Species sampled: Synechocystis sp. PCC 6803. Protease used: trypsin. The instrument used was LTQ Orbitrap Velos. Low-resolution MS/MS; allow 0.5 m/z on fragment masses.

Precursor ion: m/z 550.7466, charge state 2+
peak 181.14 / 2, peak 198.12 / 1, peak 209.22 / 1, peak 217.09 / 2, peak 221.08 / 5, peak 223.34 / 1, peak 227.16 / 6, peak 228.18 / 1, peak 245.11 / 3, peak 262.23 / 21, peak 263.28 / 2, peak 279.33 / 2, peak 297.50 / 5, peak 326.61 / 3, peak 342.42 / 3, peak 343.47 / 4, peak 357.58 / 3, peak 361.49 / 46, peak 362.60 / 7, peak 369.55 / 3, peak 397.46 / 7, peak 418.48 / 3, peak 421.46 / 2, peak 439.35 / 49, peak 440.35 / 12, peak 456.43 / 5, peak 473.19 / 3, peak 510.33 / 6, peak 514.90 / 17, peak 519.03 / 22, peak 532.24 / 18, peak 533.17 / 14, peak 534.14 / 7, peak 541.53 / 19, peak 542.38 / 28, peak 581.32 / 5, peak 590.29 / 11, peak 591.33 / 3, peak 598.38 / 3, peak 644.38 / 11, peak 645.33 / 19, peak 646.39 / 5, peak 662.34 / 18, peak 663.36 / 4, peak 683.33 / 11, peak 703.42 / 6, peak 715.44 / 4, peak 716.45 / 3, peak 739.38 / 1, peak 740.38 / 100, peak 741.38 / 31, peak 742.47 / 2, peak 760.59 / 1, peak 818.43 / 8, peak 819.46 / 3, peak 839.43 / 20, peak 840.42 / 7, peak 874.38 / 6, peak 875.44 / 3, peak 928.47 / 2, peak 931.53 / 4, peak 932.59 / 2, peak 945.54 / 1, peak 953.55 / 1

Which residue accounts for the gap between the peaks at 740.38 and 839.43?
Spacing 99.05 -> valine (V), residue mass 99.07.

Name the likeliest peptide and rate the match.
  M(ox)NVGMLPDAH [99%]

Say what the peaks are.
{"y7": 740.38, "y4": 439.35, "y7 13C": 741.38, "b2": 262.23, "y8": 839.43, "b6-NH3": 645.33, "precursor-H2O++": 541.53, "b5-NH3": 532.24, "b6": 662.34, "y4 13C": 440.35, "y6": 683.33, "b6-H2O": 644.38, "y8 13C": 840.42, "y2": 227.16, "b8": 874.38, "b6-NH3 13C": 646.39, "b6 13C": 663.36, "b2-NH3": 245.11, "b8 13C": 875.44, "b9-NH3": 928.47, "b9": 945.54}